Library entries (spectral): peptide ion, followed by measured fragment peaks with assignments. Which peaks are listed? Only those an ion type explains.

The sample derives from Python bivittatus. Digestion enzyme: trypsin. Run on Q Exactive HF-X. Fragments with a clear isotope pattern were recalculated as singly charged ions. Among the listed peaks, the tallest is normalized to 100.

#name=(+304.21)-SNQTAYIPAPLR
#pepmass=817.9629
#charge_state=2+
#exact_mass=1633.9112
m/z	norm. int. [%]	ion
136.076	3	Y immonium
175.119	8	y1
305.214	4	intact tag
368.229	7	y3-NH3
385.255	3	y3
392.246	3	b1
506.289	2	b2
536.319	4	y5-NH3
553.346	11	y5
634.348	2	b3
666.430	3	y6
735.397	2	b4
788.422	2	b5-H2O
806.433	6	b5
808.958	2	parent-H2O++
829.494	3	y7
900.531	4	y8
941.500	2	a6
969.496	12	b6
1001.578	4	y9
1082.581	9	b7
1129.636	3	y10
1243.681	5	y11
1634.918	100	parent
Match confidence: almost certain, 99%

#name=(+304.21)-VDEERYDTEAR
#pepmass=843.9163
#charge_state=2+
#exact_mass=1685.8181
m/z	norm. int. [%]	ion
175.119	7	y1
229.129	1	y2-NH3
246.156	17	y2
404.283	2	b1
476.246	12	y4
519.310	5	b2
648.352	2	b3
777.395	2	b4
834.911	8	parent-H2O++
910.437	2	y7
1039.480	2	y8
1151.494	1	y9-NH3
1168.522	8	y9
1194.559	1	b7-NH3
1211.586	12	b7
1266.524	1	y10-NH3
1283.548	1	y10
1413.681	3	a9
1423.658	1	b9-H2O
1441.677	8	b9
1512.713	1	b10
1686.823	100	parent
Match confidence: almost certain, 99%

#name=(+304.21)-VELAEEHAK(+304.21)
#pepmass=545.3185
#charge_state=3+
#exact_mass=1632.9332
m/z	norm. int. [%]	ion
110.072	100	H immonium
181.109	4	int(HA-CO)
201.087	5	int(AE)
209.103	8	int(HA)
239.114	3	int(EH-CO)
249.098	8	int(EH-H2O)
267.109	8	int(EH)
305.215	12	intact tag
338.145	3	int(EHA)
376.288	7	a1
404.283	20	b1
451.320	57	y1
505.331	2	a2
522.357	87	y2
533.326	43	b2
547.793	2	b7-H2O++
618.415	4	a3
646.409	41	b3
659.416	56	y3
717.447	46	b4
770.448	13	y4-H2O
788.457	10	y4
818.496	6	a5
846.490	44	b5
899.490	3	y5-H2O
917.502	5	y5
947.538	7	a6
975.532	53	b6
988.538	7	y6
1084.596	5	y7-NH3
1101.623	5	y7
1112.589	15	b7
1183.629	3	b8
1212.653	3	y8-H2O
1230.660	6	y8
1633.939	19	parent
Match confidence: almost certain, 99%

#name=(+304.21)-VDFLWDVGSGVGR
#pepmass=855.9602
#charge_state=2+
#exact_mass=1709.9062
m/z	norm. int. [%]	ion
112.087	1	R-NH3 immonium
158.092	2	y1-NH3
159.092	2	W immonium
175.119	6	y1
215.114	2	y2-NH3
232.140	3	y2
301.150	1	int(VGSG)
302.113	2	int(WD)
305.214	6	intact tag
376.288	6	a1
388.230	3	y4
404.283	11	b1
475.263	2	y5
515.257	1	y6-NH3
519.310	17	b2
532.284	5	y6
613.341	1	y7-H2O
614.325	1	y7-NH3
631.352	58	y7
638.383	1	a3
666.378	9	b3
729.354	2	y8-NH3
746.379	6	y8
751.469	2	a4
779.462	13	b4
932.459	8	y9
937.547	1	a5
965.542	4	b5
1045.542	6	y10
1080.568	17	b6
1174.599	1	y11-H2O
1179.636	3	b7
1192.611	35	y11
1289.616	2	y12-H2O
1307.638	14	y12
1710.912	100	parent
Match confidence: almost certain, 99%